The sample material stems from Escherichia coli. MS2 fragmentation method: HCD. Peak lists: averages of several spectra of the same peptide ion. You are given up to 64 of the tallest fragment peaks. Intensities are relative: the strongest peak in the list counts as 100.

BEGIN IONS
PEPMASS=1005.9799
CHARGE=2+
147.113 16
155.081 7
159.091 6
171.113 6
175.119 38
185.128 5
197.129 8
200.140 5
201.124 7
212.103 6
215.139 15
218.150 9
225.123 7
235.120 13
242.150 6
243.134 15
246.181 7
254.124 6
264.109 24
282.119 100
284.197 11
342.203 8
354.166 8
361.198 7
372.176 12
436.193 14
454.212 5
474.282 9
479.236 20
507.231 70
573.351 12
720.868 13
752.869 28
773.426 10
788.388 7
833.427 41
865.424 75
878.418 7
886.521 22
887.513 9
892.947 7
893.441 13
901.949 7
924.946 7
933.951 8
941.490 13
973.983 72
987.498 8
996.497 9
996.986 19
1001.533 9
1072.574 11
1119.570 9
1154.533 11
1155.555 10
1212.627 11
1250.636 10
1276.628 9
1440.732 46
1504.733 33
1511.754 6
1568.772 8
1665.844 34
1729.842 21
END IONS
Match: SGHPGAPMGM(ox)ADIAEVLWR (90%) / SGHPGAPM(ox)GMADIAEVLWR (5%)
The fragments leave the site open.
Modifications: oxidation on M10 | Explained intensity: 76% | Backbone bonds with an ion: 13 of 18 | Residues the ladder does not order: S1-G2, P4-G5, P7-M8, G9-M10, A14-E15
Identified fragments under the best match: 282.119: b3 | 865.424: y16 2+ | 973.983: precursor-CH4SO 2+ | 507.231: b6 | 1440.732: y13-CH4SO | 833.427: y16-CH4SO 2+ | 175.119: y1 | 1665.844: y16-CH4SO | 1504.733: y13 | 752.869: y13 2+ | 264.109: b3-H2O | 886.521: y7 | 1729.842: y16 | 479.236: a6 | 436.193: b5 | 235.120: HP internal | 720.868: y13-CH4SO 2+ | 573.351: y4 | 1212.627: y11-CH4SO | 1072.574: y9 | 773.426: y6 | 1276.628: y11 | 474.282: y3 | 1001.533: y8 | 887.513: y7 isotope | 933.951: y17 2+ | 1568.772: y15-CH4SO | 342.203: EVL internal | 155.081: PG internal | 361.198: y2 | 924.946: y17-H2O 2+ | 901.949: y17-CH4SO 2+ | 788.388: y14 2+ | 254.124: a3 | 159.091: imm W | 1511.754: y14-CH4SO | 185.128: IA internal | 454.212: PGAPM internal